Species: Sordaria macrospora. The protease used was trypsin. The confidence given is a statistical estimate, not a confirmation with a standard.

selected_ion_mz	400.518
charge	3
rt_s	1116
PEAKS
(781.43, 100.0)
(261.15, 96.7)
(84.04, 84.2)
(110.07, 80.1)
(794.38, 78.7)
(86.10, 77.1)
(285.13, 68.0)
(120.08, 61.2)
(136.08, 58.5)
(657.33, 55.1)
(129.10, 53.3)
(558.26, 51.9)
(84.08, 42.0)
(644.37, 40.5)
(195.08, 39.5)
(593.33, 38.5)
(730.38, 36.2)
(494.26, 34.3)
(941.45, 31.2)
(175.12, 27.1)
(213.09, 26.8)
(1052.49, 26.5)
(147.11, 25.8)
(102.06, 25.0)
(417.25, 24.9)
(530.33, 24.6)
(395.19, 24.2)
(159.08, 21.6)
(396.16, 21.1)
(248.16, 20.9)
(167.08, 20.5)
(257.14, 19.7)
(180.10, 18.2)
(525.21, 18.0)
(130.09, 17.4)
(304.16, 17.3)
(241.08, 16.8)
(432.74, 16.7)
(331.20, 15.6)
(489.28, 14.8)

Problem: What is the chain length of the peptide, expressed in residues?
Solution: Peptide length = 9 residues.

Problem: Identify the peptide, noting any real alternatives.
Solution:
#1 EEFHVYM[+15.9949]TK (very high)

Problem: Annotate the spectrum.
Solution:
110.07	immonium H
794.38	y6
120.08	immonium F
136.08	immonium Y
657.33	y5
129.10	y1-18
558.26	y4
84.08	immonium K-17
593.33	y5-64
730.38	y6-64
494.26	y4-64
941.45	y7
1052.49	y8-18
147.11	y1
102.06	a1
395.19	y3
248.16	y2
525.21	b4-18
130.09	y1-17
241.08	b2-18
331.20	y3-64
Probable second peptide in the scan: SALM[+15.9949]HNLIER/3 at m/z 400.54, with b2 159.08, y1 175.12, y2 304.16, y3 417.25, y4 530.33, y5 644.37, y6 781.43